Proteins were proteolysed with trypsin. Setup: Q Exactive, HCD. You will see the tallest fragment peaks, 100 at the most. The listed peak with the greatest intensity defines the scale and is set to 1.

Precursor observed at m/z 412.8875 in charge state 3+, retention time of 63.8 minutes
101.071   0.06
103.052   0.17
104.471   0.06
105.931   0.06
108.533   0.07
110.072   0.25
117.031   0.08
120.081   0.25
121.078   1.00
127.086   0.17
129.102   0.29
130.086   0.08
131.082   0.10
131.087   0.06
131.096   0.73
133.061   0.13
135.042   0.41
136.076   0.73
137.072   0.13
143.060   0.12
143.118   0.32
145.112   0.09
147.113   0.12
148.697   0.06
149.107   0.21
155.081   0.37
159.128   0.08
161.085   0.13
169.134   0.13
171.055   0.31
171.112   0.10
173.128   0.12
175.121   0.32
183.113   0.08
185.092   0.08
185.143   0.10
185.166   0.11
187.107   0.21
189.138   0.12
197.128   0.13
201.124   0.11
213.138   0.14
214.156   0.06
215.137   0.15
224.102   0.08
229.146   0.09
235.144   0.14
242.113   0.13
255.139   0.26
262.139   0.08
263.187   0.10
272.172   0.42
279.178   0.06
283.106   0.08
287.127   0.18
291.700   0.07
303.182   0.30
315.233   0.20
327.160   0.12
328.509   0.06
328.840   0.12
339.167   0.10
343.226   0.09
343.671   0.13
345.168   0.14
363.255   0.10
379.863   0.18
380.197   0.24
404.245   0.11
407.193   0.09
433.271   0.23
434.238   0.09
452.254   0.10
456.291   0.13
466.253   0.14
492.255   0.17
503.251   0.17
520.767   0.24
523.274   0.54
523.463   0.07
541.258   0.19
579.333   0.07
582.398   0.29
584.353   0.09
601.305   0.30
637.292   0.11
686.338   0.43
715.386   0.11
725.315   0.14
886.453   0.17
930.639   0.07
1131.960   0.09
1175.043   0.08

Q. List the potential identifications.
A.
* VPGPSIYGGHPR (confidence 0.99)

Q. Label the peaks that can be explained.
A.
H immonium	110.072
Y immonium	136.076
a2	169.134
y1	175.121
b2	197.128
internal GPS-18	224.102
internal GPS	242.113
y5^2+	262.139
y2	272.172
y9^3+	328.509
internal PGPS	339.167
y6^2+	343.671
y11^3+	379.863
y11^3+ 13C	380.197
internal PGPSI	452.254
y4	466.253
y9^2+	492.255
y10^2+	520.767
y5	523.274
y6	686.338
y8	886.453